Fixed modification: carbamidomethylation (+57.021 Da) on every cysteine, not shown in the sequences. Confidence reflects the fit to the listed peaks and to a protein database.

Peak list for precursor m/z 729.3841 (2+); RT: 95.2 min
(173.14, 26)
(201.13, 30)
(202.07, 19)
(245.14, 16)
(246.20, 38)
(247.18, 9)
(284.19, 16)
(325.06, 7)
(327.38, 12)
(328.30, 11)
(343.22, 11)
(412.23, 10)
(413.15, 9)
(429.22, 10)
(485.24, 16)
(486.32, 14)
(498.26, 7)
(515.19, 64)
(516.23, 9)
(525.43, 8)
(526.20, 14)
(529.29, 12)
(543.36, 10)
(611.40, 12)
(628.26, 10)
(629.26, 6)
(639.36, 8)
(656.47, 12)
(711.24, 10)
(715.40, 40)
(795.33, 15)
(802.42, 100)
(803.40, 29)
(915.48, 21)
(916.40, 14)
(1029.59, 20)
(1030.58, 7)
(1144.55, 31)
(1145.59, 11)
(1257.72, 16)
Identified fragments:
246.20,y2 +AR
515.19,y5 +PGD
628.26,y6 +L
715.40,y7 +S
802.42,y8 +S
915.48,y9 +L
1029.59,y10 +N
1144.55,y11 +D
1257.72,y12 +L
201.13,b2 +SL
429.22,b4 +LD
543.36,b5 +N
656.47,b6 +L
343.22,y3-H2O
498.26,y5-NH3
611.40,y6-NH3
412.23,b4-NH3
525.43,b5-H2O
526.20,b5-NH3
639.36,b6-NH3
173.14,a2
516.23,y5 13C
803.40,y8 13C
916.40,y9 13C
1030.58,y10 13C
1145.59,y11 13C
Proposed peptide: SLLDNLSSLPGDAR
Est. probability: 99%
Theoretical neutral mass: 1456.7522 Da; Explained intensity: 77%; Neutral mass: 1456.754 Da; Order taken from the database: S1-L2, P10-D12, A13-R14

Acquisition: The sample is from Danio rerio. Experimental condition: material: extracellular vesicles. Digestion: trypsin. MS2 spectra: HCD, acquired on LTQ Orbitrap. Low-resolution MS/MS; allow 0.5 m/z on fragment masses.